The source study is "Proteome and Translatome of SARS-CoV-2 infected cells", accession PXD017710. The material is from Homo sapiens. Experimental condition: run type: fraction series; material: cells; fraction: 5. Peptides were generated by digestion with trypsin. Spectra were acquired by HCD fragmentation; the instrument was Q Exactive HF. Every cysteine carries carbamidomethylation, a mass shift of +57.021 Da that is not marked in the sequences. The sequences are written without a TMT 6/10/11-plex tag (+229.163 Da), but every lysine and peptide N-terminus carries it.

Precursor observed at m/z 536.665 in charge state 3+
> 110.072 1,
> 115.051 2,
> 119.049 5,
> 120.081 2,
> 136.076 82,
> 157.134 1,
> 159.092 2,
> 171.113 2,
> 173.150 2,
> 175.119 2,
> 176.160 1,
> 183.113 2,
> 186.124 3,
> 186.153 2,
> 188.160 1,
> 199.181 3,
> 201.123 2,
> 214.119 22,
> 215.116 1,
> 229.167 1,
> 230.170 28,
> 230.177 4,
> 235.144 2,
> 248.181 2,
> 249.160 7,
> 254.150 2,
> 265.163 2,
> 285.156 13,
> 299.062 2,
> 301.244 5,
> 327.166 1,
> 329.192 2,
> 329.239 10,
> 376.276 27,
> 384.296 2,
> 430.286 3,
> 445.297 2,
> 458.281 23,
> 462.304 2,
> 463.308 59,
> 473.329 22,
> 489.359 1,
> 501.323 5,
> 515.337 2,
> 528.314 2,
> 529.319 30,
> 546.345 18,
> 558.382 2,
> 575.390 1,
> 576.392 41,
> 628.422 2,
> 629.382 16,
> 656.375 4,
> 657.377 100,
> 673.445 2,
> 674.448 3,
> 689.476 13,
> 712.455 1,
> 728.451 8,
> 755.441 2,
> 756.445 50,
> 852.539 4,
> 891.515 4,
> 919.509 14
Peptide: VEAQVYILSK
Confidence: 99%
PTMs: only the fixed ones
Elemental formula: C69[13C]8H128N14[15N]2O20
Calculated monoisotopic mass: 1606.9700 Da
Bonds covered: 9 of 9
Protein match: Elongation factor Tu, mitochondrial (TUFM, P49411)
Position in protein: 355-364
Observed mass: 1606.973 Da
Assigned peaks: 376.276 -> y1, 463.308 -> y2, 576.392 -> y3, 689.476 -> y4, 852.539 -> y5, 329.239 -> b1, 458.281 -> b2, 529.319 -> b3, 657.377 -> b4, 756.445 -> b5, 919.509 -> b6, 445.297 -> y2-H2O, 558.382 -> y3-H2O, 301.244 -> a1, 430.286 -> a2, 501.323 -> a3, 629.382 -> a4, 728.451 -> a5, 891.515 -> a6, 183.113 -> int LS-H2O, 201.123 -> int LS, 136.076 -> imm Y, 230.170 -> intact tag